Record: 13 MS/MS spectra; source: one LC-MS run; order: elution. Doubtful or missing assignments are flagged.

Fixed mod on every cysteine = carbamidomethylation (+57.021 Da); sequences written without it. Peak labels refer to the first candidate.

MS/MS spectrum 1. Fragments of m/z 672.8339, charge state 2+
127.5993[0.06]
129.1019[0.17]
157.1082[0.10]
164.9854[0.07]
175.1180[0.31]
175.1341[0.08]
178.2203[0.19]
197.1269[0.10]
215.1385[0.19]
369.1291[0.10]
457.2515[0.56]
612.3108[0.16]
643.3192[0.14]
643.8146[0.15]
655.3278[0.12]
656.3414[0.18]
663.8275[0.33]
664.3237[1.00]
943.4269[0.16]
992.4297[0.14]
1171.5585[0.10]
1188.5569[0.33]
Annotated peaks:
m/z 175.1180: y1
m/z 992.4297: y10
m/z 1188.5569: y12
m/z 655.3278: b6
m/z 943.4269: b9
m/z 157.1082: y1-18
m/z 663.8275: prec-18^2
m/z 664.3237: prec-17^2
m/z 197.1269: PV internal
Sequence: RPVCAACAGLGGR
Estimated probability: 0.90
Other candidates: none close
Molecular formula: C53H93N21O16S2; Error: -1.3 ppm

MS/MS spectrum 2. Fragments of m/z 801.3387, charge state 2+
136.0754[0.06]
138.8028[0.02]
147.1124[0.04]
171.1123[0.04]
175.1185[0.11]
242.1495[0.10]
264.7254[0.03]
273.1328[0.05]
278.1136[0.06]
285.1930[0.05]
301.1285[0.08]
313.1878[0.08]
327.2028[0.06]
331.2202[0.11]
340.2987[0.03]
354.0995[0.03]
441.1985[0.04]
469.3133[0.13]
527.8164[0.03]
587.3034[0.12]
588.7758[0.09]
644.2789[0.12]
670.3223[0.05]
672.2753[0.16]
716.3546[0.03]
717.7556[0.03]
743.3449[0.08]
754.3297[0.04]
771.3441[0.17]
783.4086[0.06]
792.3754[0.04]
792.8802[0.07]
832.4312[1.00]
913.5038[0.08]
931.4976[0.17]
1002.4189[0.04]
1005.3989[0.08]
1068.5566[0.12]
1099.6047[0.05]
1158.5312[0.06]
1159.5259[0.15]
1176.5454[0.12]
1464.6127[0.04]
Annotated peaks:
m/z 147.1124: y1
m/z 670.3223: y5
m/z 783.4086: y6
m/z 1464.6127: y11
m/z 301.1285: b2
m/z 273.1328: a2
m/z 136.0754: Imm-Y
Sequence: HYEDNCISYCIK
Estimated probability: 0.90
Other candidates: none close
Molecular formula: C68H100N18O23S2; Error: -1.4 ppm

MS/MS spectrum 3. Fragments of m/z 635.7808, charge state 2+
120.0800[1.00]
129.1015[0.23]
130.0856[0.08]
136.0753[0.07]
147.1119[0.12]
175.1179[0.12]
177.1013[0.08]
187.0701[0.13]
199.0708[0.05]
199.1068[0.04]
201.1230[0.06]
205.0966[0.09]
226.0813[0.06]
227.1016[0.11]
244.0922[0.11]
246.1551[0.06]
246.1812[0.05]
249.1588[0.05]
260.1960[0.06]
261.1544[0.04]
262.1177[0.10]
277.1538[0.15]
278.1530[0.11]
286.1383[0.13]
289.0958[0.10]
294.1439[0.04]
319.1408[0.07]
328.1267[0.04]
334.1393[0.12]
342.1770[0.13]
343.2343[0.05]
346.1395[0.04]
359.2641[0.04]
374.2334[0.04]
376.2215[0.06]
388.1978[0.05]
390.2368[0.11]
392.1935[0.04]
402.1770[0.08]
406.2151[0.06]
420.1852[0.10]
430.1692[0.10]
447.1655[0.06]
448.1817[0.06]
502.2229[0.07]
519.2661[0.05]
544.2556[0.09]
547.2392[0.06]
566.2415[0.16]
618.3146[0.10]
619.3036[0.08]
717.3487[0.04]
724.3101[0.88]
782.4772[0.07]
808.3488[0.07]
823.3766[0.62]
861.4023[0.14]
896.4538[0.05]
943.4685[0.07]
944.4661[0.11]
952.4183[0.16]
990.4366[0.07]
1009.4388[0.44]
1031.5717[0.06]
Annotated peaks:
m/z 147.1119: y1
m/z 278.1530: y2
m/z 406.2151: y3
m/z 566.2415: y4
m/z 724.3101: y6
m/z 823.3766: y7
m/z 952.4183: y8
m/z 1009.4388: y9
m/z 262.1177: b3
m/z 319.1408: b4
m/z 448.1817: b5
m/z 129.1015: y1-18
m/z 130.0856: y1-17
m/z 388.1978: y3-18
m/z 430.1692: b5-18
m/z 420.1852: a5
m/z 177.1013: GF-28 internal
m/z 187.0701: GE internal
m/z 205.0966: GF internal
m/z 286.1383: GEV internal
m/z 289.0958: CQ internal
m/z 334.1393: FGE internal
m/z 447.1655: SACQ internal
m/z 120.0800: Imm-F
Sequence: GGFGEVSACQMK
Estimated probability: 0.99
Other candidates: none close
Molecular formula: C52H83N15O18S2; Error: -0.9 ppm

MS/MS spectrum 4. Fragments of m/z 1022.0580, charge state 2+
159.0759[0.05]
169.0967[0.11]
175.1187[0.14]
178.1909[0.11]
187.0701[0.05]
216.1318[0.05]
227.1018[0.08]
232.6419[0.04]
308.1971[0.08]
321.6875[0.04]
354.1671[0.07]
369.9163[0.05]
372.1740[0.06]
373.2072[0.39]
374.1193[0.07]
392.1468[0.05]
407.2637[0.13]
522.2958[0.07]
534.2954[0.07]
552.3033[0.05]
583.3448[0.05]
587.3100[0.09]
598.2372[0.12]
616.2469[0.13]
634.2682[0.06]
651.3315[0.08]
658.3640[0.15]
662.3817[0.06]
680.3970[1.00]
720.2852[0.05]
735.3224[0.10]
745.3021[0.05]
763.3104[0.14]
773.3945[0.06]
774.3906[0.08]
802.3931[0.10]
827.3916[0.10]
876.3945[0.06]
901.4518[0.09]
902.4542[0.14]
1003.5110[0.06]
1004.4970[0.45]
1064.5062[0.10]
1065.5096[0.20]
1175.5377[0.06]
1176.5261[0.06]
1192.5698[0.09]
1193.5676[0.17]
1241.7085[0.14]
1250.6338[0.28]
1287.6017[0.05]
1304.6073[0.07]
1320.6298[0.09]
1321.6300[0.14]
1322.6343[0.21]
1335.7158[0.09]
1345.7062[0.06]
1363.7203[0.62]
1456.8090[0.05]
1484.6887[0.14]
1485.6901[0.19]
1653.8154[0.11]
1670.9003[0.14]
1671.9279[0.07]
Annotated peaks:
m/z 373.2072: y3
m/z 583.3448: y5
m/z 680.3970: y6
m/z 1241.7085: y11
m/z 1456.8090: y13
m/z 216.1318: b2
m/z 587.3100: b5
m/z 802.3931: b7
m/z 1250.6338: b11
m/z 1363.7203: b12
m/z 1670.9003: b15
m/z 662.3817: y6-18
m/z 1345.7062: b12-18
m/z 1335.7158: a12
m/z 308.1971: IPP internal
m/z 354.1671: LEE-18 internal
m/z 372.1740: LEE internal
Sequence: SKLEESQPTHLIPPLPEK
Estimated probability: 0.90
Other candidates: none close
Molecular formula: C92H151N23O29; Error: -1.6 ppm

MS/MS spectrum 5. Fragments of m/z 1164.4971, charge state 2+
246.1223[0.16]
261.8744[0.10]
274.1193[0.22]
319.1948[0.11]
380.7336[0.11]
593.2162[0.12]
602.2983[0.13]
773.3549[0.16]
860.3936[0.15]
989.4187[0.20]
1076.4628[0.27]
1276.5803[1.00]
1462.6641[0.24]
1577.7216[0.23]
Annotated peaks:
m/z 602.2983: y4
m/z 773.3549: y6
m/z 860.3936: y7
m/z 989.4187: y8
m/z 1076.4628: y9
m/z 1276.5803: y11
m/z 1462.6641: y13
m/z 1577.7216: y14
m/z 274.1193: b2
m/z 246.1223: a2
Sequence: SWSSDSTDSVISSESGNTYYR
Estimated probability: 0.90
Other candidates: none close
Molecular formula: C97H142N26O41; Error: -1.3 ppm

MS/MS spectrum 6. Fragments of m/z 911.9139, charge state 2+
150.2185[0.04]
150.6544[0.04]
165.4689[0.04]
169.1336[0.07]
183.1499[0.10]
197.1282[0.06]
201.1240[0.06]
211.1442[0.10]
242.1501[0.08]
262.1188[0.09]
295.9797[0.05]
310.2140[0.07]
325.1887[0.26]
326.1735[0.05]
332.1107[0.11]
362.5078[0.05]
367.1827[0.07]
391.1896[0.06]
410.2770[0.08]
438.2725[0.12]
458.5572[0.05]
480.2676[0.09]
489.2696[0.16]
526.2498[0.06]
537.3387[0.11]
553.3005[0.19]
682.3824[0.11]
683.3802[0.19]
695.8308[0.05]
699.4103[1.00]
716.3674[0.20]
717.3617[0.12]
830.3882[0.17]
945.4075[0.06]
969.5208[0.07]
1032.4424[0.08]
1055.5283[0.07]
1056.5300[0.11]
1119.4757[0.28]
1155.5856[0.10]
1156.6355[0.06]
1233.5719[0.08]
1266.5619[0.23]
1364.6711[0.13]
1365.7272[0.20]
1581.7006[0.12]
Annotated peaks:
m/z 830.3882: y7
m/z 945.4075: y8
m/z 1032.4424: y9
m/z 1119.4757: y10
m/z 1266.5619: y11
m/z 1581.7006: y14
m/z 242.1501: b2
Sequence: LQDSLFSSDSGFSNYR
Estimated probability: 0.90
Other candidates: none close
Molecular formula: C79H115N21O29; Error: -2.0 ppm

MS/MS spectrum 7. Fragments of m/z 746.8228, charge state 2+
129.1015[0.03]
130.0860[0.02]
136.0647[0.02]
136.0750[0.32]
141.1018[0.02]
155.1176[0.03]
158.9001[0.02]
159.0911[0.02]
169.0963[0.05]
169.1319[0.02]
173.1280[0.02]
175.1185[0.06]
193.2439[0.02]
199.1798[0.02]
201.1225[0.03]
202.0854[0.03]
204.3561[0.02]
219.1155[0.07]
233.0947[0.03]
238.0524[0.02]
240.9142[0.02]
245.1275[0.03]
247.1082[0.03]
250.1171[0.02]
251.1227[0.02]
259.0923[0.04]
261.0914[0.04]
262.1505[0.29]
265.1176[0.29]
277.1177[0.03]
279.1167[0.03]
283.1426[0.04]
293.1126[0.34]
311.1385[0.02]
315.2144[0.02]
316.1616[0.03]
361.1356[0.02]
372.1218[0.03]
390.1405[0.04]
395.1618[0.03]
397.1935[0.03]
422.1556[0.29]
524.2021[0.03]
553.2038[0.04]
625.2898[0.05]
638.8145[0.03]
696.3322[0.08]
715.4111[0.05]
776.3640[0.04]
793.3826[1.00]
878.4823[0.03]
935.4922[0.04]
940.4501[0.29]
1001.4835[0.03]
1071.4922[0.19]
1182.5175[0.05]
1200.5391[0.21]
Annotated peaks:
m/z 175.1185: y1
m/z 262.1505: y2
m/z 625.2898: y5
m/z 696.3322: y6
m/z 793.3826: y7
m/z 397.1935: y7^2
m/z 940.4501: y8
m/z 1071.4922: y9
m/z 1200.5391: y10
m/z 293.1126: b2
m/z 422.1556: b3
m/z 1182.5175: y10-18
m/z 265.1176: a2
m/z 141.1018: PA-28 internal
m/z 169.0963: PA internal
m/z 233.0947: EM-28 internal
m/z 245.1275: FP internal
m/z 251.1227: MF-28 internal
m/z 259.0923: EE internal
m/z 261.0914: EM internal
m/z 279.1167: MF internal
m/z 136.0750: Imm-Y
Sequence: YEEMFPAFTDSR
Estimated probability: 0.99
Other candidates: none close
Molecular formula: C67H93N15O22S; Error: -2.0 ppm

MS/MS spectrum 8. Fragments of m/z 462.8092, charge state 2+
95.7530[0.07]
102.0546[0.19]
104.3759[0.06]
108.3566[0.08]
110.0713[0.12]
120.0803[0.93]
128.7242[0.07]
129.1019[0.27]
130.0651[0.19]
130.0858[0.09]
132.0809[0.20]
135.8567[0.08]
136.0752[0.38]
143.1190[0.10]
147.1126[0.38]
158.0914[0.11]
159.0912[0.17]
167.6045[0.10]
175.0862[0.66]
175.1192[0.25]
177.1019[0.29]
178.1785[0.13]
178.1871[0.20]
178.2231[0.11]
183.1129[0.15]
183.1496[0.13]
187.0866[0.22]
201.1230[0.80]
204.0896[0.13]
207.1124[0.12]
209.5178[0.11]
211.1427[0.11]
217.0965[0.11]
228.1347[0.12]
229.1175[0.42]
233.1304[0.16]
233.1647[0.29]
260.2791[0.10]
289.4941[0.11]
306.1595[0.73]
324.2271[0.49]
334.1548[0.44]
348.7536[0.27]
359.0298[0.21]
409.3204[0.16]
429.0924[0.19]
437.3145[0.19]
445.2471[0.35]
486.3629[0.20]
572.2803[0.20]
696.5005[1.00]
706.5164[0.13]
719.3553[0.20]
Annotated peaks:
m/z 147.1126: y1
m/z 486.3629: y4
m/z 696.5005: y6
m/z 348.7536: y6^2
m/z 229.1175: b2
m/z 129.1019: y1-18
m/z 130.0858: y1-17
m/z 201.1230: a2
m/z 324.2271: PLL internal
m/z 437.3145: PLLL internal
m/z 102.0546: Imm-E
Sequence: VEPLLLLK
Estimated probability: 0.85
Other candidates: none close
Molecular formula: C45H81N9O11; Error: -1.8 ppm

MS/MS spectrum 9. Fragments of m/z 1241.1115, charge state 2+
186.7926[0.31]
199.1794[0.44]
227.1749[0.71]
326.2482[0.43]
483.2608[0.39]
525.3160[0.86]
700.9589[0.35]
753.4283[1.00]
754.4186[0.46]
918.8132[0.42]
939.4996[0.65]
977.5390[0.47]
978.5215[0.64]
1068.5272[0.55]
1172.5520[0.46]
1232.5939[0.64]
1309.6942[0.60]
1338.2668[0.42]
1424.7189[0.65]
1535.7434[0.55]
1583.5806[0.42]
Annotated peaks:
m/z 525.3160: y4
m/z 753.4283: y6
m/z 939.4996: y7
m/z 1068.5272: y8
m/z 1309.6942: y10
m/z 1424.7189: y11
m/z 227.1749: b2
m/z 326.2482: b3
m/z 1172.5520: b10
m/z 1535.7434: y12-17
m/z 199.1794: a2
m/z 1232.5939: prec-17^2
Sequence: ILVSCNNQQDLQEWVEHLQK
Estimated probability: 0.90
Other candidates: none close
Molecular formula: C107H169N31O35S; Error: -1.4 ppm

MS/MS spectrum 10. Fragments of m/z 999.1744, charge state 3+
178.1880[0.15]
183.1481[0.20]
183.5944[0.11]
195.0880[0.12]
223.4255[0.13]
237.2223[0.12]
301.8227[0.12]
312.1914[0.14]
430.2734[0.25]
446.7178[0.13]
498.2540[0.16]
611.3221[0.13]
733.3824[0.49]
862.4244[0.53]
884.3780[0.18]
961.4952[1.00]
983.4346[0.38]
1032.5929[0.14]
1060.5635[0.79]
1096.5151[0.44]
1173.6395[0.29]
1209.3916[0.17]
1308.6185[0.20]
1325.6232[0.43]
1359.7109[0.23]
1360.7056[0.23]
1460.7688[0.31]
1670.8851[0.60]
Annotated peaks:
m/z 430.2734: y4
m/z 733.3824: y7
m/z 862.4244: y8
m/z 961.4952: y9
m/z 1060.5635: y10
m/z 1173.6395: y11
m/z 1359.7109: y13
m/z 1460.7688: y14
m/z 1670.8851: y16
m/z 195.0880: b2
m/z 884.3780: b8
m/z 983.4346: b9
m/z 1096.5151: b10
m/z 1325.6232: b12
m/z 1308.6185: b12-17
m/z 312.1914: PLT internal
m/z 498.2540: PLTGE internal
m/z 1360.7056: y13 iso1
Sequence: GHLNSTNCVITQPLTGELVVESSEAAIR
Estimated probability: 0.90
Other candidates: none close
Molecular formula: C126H211N37O45S; Error: -2.2 ppm

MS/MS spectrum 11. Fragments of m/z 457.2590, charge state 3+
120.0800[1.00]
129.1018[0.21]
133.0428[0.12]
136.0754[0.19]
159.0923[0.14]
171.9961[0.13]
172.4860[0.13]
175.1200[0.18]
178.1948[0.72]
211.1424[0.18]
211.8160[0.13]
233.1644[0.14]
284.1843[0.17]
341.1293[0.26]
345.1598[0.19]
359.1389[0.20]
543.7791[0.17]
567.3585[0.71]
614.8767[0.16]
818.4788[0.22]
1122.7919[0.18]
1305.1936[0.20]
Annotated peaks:
m/z 175.1200: y1
m/z 567.3585: y5
m/z 284.1843: y5^2
m/z 345.1598: b3
m/z 341.1293: CPT-18 internal
m/z 359.1389: CPT internal
m/z 120.0800: Imm-F
m/z 133.0428: Imm-C(cam)
Sequence: ALCPTIFPVVPR
Estimated probability: 0.90
Other candidates: none close
Molecular formula: C64H104N16O15S; Error: -2.6 ppm

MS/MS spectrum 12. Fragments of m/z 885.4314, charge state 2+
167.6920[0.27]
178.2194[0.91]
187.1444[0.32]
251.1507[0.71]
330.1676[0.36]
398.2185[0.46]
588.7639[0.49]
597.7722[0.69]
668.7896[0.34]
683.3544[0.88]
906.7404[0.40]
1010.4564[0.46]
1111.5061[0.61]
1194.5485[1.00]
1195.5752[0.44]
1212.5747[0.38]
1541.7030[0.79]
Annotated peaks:
m/z 251.1507: b2
m/z 398.2185: b3
m/z 683.3544: b6
m/z 1010.4564: b9
m/z 1111.5061: b10
m/z 1541.7030: b14
m/z 1194.5485: b11-18
m/z 597.7722: b11-18^2
m/z 330.1676: ITD internal
Sequence: LHFGIDPDDTTITDLP
Estimated probability: 0.90
Other candidates: none close
Molecular formula: C79H120N18O28; Error: -2.1 ppm

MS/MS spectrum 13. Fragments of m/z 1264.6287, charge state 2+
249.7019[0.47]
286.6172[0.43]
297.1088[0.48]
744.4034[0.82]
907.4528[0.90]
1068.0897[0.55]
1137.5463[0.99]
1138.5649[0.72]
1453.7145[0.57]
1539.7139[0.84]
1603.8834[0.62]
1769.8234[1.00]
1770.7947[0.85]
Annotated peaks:
m/z 744.4034: y7
m/z 907.4528: y8
m/z 1137.5463: y10
m/z 1539.7139: y14
m/z 1769.8234: y16
Sequence: TVLANFLTESSDITEYSPTQGVR
Estimated probability: 0.60
Other candidates: none close

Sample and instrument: Taxonomy: Homo sapiens. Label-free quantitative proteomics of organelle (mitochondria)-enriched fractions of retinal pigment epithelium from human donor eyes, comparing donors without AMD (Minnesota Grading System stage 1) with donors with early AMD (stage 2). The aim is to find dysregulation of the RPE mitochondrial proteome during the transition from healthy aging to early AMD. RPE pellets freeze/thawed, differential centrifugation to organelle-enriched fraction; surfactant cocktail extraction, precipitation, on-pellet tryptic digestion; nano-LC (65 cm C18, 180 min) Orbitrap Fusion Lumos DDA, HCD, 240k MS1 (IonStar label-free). Conditions of this sample: material: retinal pigment epithelium, organelle-enriched fraction; clinical group: no AMD (Minnesota Grading System stage 1). The proteins had been digested by trypsin. Acquisition instrument: Orbitrap Fusion Lumos.